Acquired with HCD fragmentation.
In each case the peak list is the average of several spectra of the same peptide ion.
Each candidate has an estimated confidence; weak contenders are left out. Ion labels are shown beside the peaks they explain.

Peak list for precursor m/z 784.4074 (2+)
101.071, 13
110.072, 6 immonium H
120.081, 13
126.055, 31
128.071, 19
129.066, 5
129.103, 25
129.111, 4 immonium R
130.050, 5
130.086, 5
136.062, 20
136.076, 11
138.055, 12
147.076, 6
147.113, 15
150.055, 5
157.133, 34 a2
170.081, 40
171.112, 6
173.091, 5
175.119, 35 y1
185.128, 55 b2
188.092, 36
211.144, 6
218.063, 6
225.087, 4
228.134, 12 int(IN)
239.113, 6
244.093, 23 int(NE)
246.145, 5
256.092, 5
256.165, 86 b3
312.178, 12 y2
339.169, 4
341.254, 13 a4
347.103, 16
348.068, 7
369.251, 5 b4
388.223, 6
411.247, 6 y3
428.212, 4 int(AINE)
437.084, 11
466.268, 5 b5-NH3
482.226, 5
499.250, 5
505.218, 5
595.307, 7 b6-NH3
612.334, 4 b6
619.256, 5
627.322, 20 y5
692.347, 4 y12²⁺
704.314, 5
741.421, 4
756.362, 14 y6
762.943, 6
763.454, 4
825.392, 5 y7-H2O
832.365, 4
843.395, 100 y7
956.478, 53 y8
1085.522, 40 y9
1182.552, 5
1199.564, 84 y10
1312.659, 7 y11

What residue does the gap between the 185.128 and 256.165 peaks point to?
The gap equals 71.037 and corresponds to alanine (A), which has a residue mass of 71.037.

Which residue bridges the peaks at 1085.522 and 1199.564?
Observed 114.042, residue mass 114.043, matched to asparagine (N).

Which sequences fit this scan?
LAAINEISESEVHR
Estimated confidence: 99%

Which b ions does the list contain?
b2, b3, b4 and b6.